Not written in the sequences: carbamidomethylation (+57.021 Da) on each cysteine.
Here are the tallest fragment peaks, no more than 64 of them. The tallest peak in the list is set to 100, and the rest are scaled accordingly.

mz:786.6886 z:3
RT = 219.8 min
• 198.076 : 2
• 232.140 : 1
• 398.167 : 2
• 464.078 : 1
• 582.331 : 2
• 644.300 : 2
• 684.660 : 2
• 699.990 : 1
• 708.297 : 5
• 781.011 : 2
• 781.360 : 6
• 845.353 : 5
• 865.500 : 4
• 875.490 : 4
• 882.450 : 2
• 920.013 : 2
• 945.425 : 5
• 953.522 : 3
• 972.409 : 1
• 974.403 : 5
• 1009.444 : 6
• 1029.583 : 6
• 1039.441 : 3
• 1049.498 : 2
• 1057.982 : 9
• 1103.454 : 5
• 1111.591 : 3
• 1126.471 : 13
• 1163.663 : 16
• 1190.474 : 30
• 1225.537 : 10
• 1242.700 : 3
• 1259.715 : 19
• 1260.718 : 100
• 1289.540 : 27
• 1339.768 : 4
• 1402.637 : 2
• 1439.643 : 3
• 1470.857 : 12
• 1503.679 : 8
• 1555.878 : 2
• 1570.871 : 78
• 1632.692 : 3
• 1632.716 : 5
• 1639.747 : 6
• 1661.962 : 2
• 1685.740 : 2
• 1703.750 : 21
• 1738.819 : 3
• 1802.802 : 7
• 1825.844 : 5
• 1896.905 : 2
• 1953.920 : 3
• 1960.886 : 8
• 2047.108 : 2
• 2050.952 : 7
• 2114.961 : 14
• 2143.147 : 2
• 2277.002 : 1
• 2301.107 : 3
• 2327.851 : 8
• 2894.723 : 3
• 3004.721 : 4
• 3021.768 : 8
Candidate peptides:
1. (ac)-SNPGASVAETIVSEEHGM(ox)AEER - 99%
Modifications: acetylation on the N-terminus and oxidation on M18
Molecular formula: C95H152N28O40S
Monoisotopic mass: 2357.0441 Da
Precursor error: -0.1 ppm
Explained intensity: 42%
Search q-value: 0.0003
Taxon: Physcomitrium patens
Precursor neutral mass: 2357.044 Da
Residues whose order the peaks leave open: S1-N2, G17-R22
Marked peaks: y6 at 708.297; y7 at 845.353; y8 at 974.403; y9 at 1103.454; y10 at 1190.474; y11 at 1289.540; y12 at 1402.637; y13 at 1503.679; y14 at 1632.716; y15 at 1703.750; y16 at 1802.802; y17(2+) at 945.425; y18 at 1960.886; y19(2+) at 1009.444; y20 at 2114.961; y20(2+) at 1057.982; b4 at 398.167; y6-CH4SO at 644.300; y7-CH4SO at 781.360; y9-CH4SO at 1039.441; y10-CH4SO at 1126.471; y11-CH4SO at 1225.537; y15-CH4SO at 1639.747; y15-H2O at 1685.740; y16-CH4SO at 1738.819; y17-CH4SO at 1825.844; y19-CH4SO at 1953.920; y20-CH4SO at 2050.952; parent-NH3(3+) at 781.011

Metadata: Organism(s): Physcomitrium patens. Protease used: trypsin. Acquisition instrument: LTQ Orbitrap Velos.